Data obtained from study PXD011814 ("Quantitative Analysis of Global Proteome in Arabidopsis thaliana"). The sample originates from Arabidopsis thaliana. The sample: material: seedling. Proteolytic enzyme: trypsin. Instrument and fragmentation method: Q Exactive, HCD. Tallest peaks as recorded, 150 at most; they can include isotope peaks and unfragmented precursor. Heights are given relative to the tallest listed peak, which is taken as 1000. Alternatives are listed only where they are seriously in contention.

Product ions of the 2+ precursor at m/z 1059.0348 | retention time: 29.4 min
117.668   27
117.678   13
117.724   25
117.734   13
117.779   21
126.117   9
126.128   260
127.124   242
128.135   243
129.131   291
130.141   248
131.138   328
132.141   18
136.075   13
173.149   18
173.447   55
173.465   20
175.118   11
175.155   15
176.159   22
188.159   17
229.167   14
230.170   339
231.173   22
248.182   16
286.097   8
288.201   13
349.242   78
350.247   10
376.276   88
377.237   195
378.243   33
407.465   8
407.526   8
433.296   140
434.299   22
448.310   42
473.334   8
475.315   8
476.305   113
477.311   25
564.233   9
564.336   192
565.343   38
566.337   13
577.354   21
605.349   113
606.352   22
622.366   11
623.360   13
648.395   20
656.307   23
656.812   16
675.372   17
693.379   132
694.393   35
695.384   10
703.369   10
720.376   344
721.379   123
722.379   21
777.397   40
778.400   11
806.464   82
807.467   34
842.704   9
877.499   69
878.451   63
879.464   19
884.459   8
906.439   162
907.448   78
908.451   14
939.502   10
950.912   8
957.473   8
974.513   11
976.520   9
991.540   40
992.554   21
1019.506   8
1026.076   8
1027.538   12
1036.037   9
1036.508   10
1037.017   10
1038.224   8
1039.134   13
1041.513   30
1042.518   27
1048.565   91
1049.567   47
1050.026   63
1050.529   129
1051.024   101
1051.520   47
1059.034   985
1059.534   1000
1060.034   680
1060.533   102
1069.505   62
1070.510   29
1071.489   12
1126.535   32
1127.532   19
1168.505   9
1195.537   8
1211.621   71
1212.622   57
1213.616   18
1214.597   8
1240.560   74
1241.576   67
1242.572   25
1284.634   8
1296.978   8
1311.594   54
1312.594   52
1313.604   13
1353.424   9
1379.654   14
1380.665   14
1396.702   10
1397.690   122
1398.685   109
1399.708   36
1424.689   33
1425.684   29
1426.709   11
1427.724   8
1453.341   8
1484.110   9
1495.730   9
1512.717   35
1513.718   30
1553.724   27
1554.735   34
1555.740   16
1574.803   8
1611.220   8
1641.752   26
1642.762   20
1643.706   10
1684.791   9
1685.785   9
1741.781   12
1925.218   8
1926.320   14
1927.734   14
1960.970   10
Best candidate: [+229.1629]-FVEDGEYGNALEMGK[+229.1629]
Est. probability: 99%
Modifications: a TMT 6/10/11-plex tag on the N-terminus and a TMT 6/10/11-plex tag on K15
Calculated mass: 2116.0553 Da
Error: -0.1 ppm
From protein: Sugar transport protein 1 (STP1, P23586)
Peaks accounted for: 376.276 (y1), 433.296 (y2), 564.336 (y3), 693.379 (y4), 806.464 (y5), 877.499 (y6), 991.540 (y7), 1048.565 (y8), 1211.621 (y9), 1397.690 (y11), 1512.717 (y12), 1641.752 (y13), 377.237 (b1), 476.305 (b2), 605.349 (b3), 720.376 (b4), 777.397 (b5), 906.439 (b6), 1069.505 (b7), 1126.535 (b8), 1240.560 (b9), 1311.594 (b10), 1424.689 (b11), 1553.724 (b12), 1741.781 (b14), 675.372 (y4-H2O), 974.513 (y7-NH3), 1380.665 (y11-NH3), 349.242 (a1), 448.310 (a2), 577.354 (a3), 1041.513 (a7), 1050.026 (prec-H2O^2), 1050.529 (prec-NH3^2), 1059.034 (prec^2), 136.075 (Y immonium), 230.170 (cleaved tag), 126.117 (reporter), 126.128 (reporter), 127.124 (reporter), 128.135 (reporter), 129.131 (reporter), 130.141 (reporter), 131.138 (reporter), 132.141 (reporter M+1), 231.173 (cleaved tag M+1), 350.247 (a1 M+1), 378.243 (b1 M+1), 434.299 (y2 M+1), 477.311 (b2 M+1), 565.343 (y3 M+1), 606.352 (b3 M+1), 721.379 (b4 M+1), 722.379 (b4 M+2), 778.400 (b5 M+1), 807.467 (y5 M+1), 907.448 (b6 M+1), 908.451 (b6 M+2), 1042.518 (a7 M+1), 1049.567 (y8 M+1), 1051.024 (prec-NH3^2 M+1), 1051.520 (prec-NH3^2 M+2), 1059.534 (prec^2 M+1), 1060.034 (prec^2 M+2), 1060.533 (prec^2 M+3), 1070.510 (b7 M+1), 1127.532 (b8 M+1), 1212.622 (y9 M+1), 1213.616 (y9 M+2), 1312.594 (b10 M+1), 1313.604 (b10 M+2), 1398.685 (y11 M+1), 1425.684 (b11 M+1), 1513.718 (y12 M+1), 1554.735 (b12 M+1), 1555.740 (b12 M+2), 1642.762 (y13 M+1)